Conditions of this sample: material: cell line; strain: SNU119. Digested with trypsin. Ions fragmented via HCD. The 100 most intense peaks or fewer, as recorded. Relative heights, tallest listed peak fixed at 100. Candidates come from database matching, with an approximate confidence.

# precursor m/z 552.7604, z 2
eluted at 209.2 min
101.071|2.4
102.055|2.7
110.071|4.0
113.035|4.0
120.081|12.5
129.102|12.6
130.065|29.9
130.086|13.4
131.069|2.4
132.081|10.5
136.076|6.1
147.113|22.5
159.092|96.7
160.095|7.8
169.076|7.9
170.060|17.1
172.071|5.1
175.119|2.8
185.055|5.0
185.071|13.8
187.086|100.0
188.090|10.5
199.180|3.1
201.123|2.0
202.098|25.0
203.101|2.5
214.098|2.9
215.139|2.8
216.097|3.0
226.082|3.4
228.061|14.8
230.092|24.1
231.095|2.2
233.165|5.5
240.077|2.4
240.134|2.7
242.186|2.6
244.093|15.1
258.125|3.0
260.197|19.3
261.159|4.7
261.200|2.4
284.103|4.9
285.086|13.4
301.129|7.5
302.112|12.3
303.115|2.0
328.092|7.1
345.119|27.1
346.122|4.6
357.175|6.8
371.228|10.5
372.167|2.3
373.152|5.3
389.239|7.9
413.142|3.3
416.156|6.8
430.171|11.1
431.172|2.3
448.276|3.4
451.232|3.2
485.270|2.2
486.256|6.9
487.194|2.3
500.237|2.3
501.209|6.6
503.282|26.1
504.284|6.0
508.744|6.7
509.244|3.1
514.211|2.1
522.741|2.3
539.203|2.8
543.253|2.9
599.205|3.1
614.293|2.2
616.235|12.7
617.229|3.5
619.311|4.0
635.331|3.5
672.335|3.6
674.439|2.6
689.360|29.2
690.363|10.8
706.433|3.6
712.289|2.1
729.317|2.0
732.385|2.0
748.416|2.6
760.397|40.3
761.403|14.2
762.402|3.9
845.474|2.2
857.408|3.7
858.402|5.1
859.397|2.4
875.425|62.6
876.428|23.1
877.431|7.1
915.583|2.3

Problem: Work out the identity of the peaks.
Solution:
147.113	y1
260.197	y2
389.239	y3
503.282	y4
689.360	y5
760.397	y6
875.425	y7
230.092	b1
345.119	b2
416.156	b3
129.102	y1-H2O
130.086	y1-NH3
242.186	y2-H2O
371.228	y3-H2O
485.270	y4-H2O
486.256	y4-NH3
672.335	y5-NH3
857.408	y7-H2O
858.402	y7-NH3
202.098	a1
216.097	NE-CO internal
226.082	NE-H2O internal
244.093	NE internal
258.125	AW internal
301.129	WN internal
357.175	NEL internal
372.167	AWN internal
373.152	DAW internal
430.171	WNE internal
487.194	DAWN internal
501.209	AWNE internal
543.253	WNEL internal
102.055	imm(E)
159.092	imm(W)
160.095	imm(W) iso1
203.101	a1 iso1
231.095	b1 iso1
261.200	y2 iso1
346.122	b2 iso1
431.172	WNE internal iso1
504.284	y4 iso1
690.363	y5 iso1
761.403	y6 iso1
762.402	y6 iso2
859.397	y7-NH3 iso1
876.428	y7 iso1
877.431	y7 iso2

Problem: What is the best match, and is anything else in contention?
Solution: [Carbamyl]-WDAWNELK 99%

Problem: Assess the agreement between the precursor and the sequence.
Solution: theoretical_mz=552.7591; error=+2.4 ppm.